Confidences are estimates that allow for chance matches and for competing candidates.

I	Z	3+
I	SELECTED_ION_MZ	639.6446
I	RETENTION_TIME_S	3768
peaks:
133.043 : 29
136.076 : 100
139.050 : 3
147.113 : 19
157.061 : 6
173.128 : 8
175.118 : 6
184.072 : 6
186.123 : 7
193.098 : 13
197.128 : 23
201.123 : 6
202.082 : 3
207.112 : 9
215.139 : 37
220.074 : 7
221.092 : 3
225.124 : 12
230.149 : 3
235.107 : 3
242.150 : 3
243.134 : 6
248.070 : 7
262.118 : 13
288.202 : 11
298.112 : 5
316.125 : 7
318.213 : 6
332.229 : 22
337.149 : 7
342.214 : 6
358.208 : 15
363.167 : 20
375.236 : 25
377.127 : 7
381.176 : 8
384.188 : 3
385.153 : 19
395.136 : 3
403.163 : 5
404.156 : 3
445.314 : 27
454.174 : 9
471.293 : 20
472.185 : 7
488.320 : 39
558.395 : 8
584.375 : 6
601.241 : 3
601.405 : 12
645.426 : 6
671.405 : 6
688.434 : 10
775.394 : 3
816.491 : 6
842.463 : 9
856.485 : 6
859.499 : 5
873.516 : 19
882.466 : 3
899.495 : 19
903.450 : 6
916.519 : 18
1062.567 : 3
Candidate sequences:
1. EIC(cam)SFGSGYGGNSILGK(carb)K (leaning, 80%)
2. EIC(cam)SFGSGYGGNSLLGK(carb)K (doubtful, 10%)
Assignments (top candidate): [(147.113, "y1 +K"), (318.213, "y2 +K(carb)"), (375.236, "y3 +G"), (488.320, "y4 +L"), (601.405, "y5 +I"), (688.434, "y6 +S"), (859.499, "y8 +GN"), (916.519, "y9 +G"), (243.134, "b2 +EI"), (403.163, "b3 +C(cam)"), (358.208, "y3-NH3"), (471.293, "y4-NH3"), (584.375, "y5-NH3"), (671.405, "y6-NH3"), (899.495, "y9-NH3"), (1062.567, "y10-NH3"), (225.124, "b2-H2O"), (385.153, "b3-H2O"), (472.185, "b4-H2O"), (215.139, "a2"), (173.128, "int SI-CO"), (184.072, "int NS-H2O"), (193.098, "int GY-CO"), (201.123, "int SI"), (202.082, "int NS"), (207.112, "int SF-CO"), (220.074, "int C(cam)S-CO"), (221.092, "int GY"), (235.107, "int SF"), (248.070, "int C(cam)S"), (316.125, "int GGNS"), (342.214, "int LGK(carb)"), (377.127, "int C(cam)SF-H2O"), (395.136, "int C(cam)SF"), (133.043, "imm C(cam)"), (136.076, "imm Y")]

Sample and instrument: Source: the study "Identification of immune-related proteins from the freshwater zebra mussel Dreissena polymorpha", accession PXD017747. Sample: Dreissena polymorpha. Digestion of the proteins employed trypsin. These spectra were measured on Q Exactive HF.